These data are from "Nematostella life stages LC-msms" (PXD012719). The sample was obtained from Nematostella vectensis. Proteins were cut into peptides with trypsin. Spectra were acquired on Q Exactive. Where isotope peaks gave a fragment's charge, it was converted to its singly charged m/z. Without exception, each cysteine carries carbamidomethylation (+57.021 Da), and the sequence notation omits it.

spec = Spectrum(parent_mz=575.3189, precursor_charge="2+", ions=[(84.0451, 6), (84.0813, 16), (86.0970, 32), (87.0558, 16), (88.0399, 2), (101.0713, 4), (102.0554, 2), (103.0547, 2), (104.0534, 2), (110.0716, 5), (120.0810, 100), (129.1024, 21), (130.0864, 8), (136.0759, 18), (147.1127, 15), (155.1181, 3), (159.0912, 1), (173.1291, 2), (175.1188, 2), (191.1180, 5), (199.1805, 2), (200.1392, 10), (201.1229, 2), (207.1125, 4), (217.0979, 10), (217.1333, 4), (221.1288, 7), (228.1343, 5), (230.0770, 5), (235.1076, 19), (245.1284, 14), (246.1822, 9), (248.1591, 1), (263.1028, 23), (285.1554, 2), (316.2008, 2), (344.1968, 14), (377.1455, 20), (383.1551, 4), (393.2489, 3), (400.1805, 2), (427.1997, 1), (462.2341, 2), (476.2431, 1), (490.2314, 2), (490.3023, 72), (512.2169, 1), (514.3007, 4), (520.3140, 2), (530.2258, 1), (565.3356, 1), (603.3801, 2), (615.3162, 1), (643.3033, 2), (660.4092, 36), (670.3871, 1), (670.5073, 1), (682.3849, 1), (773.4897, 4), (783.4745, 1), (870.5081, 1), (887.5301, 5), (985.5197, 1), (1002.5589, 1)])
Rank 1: FDNLGIPFVK - almost certain
Mods: none
Molecular formula: C56H84N12O14
Theoretical neutral mass: 1148.6230 Da
Mass error: +0.2 ppm
Matched intensity: 83%
Bonds covered: 9 of 9
Stretches of unproven order: none
Ions assigned:
ion	m/z
immonium F	120.0810
y4	490.3023
y6	660.4092
immonium L/I	86.0970
b2	263.1028
y1-H2O	129.1024
b3	377.1455
a2	235.1076
immonium K-NH3	84.0813
immonium N	87.0558
y1	147.1127
PF internal	245.1284
PFV internal	344.1968
NL-CO internal	200.1392
y2	246.1822
y1-NH3	130.0864
y8	887.5301
NL internal	228.1343
DN internal	230.0770
PF-CO internal	217.1333
y7	773.4897
y3	393.2489
b4	490.2314
a4	462.2341
NLG internal	285.1554
DNLG internal	400.1805
b6-NH3	643.3033
y5	603.3801
immonium D	88.0399
y9	1002.5589
y8-NH3	870.5081
b5-NH3	530.2258
b9-H2O	985.5197